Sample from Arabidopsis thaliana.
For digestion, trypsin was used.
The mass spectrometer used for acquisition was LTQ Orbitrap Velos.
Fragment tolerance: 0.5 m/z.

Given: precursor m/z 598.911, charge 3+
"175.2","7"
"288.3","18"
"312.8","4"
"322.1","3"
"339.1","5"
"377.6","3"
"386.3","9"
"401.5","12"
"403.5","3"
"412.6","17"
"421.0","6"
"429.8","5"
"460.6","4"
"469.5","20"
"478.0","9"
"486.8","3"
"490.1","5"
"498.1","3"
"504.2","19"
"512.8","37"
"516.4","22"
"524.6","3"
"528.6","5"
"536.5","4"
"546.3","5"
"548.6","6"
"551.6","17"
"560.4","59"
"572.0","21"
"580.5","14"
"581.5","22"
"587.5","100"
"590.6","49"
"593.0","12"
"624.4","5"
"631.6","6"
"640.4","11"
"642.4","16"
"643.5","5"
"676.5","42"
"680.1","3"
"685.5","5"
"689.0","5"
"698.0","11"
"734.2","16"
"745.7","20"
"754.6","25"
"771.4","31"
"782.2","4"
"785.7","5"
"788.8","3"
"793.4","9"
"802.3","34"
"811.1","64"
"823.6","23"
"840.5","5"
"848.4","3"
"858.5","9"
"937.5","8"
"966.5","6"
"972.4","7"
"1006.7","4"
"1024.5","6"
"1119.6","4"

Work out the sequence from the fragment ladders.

The 3+ precursor ion, m/z 598.911, has neutral mass 1793.711 Da.

y ions, from the C-terminus, starting at water plus a proton (19.018):
y1 175.2: +156.2 = R
y2 288.3: +113.1 = L/I
y3 401.5: +113.2 = L/I
y4 516.4: +114.9 = D
y5 676.5: +160.1 = C(+57.02)
y6 823.6: +147.1 = tentatively F, or M(+15.99)
y7 937.5: +113.9 = N
y8 1024.5: +87.0 = S
Last y ion to MH+: 770.2 = a stretch that the mass alone does not identify

The b ions, taken from the N-terminus, build up from a proton (1.007):
b ion 642.4: +641.4 = a stretch that the mass alone does not identify
b ion 771.4: +129.0 = E
b ion 858.5: +87.1 = S
b ion 972.4: +113.9 = N
b ion 1119.6: +147.2 = tentatively F, or M(+15.99)

Putting the steps together: [641.4 Da]ESN[147.2 Da]C[+57.0215]DLLR. This is not a full sequence. Each L may be isoleucine.

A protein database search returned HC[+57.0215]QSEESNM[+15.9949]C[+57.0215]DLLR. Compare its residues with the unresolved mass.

Gap 641.4 -> HC[+57.0215]QSE (641.223)
Gap 147.2 -> M[+15.9949] (147.035)
Its calculated mass is 1793.713 Da, and the precursor gives 1793.711.

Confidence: very high, 99%
Peak identities: b13++ at 811.1 | b9++ at 560.4 | y5 at 676.5 | y8++ at 512.8 | b6 at 771.4 | b12++ at 754.6 | y6 at 823.6 | y4 at 516.4 | y7++ at 469.5 | y2 at 288.3 | b9-H2O++ at 551.6 | y6++ at 412.6 | b5 at 642.4 | y3 at 401.5 | p-H2O+++ at 593.0 | b10++ at 640.4 | b11++ at 698.0 | b8-H2O++ at 478.0 | b7 at 858.5 | b6++ at 386.3 | y7 at 937.5 | b8 at 972.4 | y1 at 175.2 | y8 at 1024.5 | b7++ at 429.8 | b11-H2O++ at 689.0 | b5 isotope at 643.5 | b5-H2O at 624.4 | b7-H2O at 840.5 | y11++ at 685.5 | b9 at 1119.6 | b8++ at 486.8